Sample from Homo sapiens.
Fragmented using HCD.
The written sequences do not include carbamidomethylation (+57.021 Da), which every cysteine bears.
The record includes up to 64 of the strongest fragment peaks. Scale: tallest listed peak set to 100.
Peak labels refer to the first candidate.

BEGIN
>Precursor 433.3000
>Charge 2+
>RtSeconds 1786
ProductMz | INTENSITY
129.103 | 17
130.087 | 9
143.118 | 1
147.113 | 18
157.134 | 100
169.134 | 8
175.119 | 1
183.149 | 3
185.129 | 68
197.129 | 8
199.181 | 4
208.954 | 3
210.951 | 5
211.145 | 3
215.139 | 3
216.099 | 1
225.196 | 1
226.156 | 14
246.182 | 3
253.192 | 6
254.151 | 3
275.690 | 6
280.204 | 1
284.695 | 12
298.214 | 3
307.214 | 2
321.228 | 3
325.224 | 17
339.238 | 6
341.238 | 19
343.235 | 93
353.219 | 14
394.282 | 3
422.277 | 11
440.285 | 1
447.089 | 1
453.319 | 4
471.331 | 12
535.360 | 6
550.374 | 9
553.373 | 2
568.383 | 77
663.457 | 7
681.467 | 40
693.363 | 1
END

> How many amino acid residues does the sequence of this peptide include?
Residues: 8.

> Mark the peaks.
147.113 is y1 +K; 246.182 is y2 +V; 343.235 is y3 +P; 471.331 is y4 +K; 568.383 is y5 +P; 284.695 is y5++; 681.467 is y6 +L; 341.238 is y6++; 185.129 is b2 +AI; 298.214 is b3 +L; 129.103 is y1-H2O; 130.087 is y1-NH3; 325.224 is y3-H2O; 453.319 is y4-H2O; 280.204 is b3-H2O; 157.134 is a2; 169.134 is internal-PV-CO; 183.149 is internal-LP-CO; 197.129 is internal-PV; 211.145 is internal-LP; 226.156 is internal-PK; 339.238 is internal-LPK; 422.277 is internal-PKPV

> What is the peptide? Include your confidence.
AILPKPVK
Estimated confidence: confident, 99%

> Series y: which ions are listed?
y1, y2, y3, y4, y5 and y6.

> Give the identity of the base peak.
m/z: 157.134 | Ion: a2 | Description: the first 2 residues (AI), charge 1+, minus CO

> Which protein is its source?
Essential MCU regulator, mitochondrial (SMDT1, Q9H4I9), residues 55 to 62.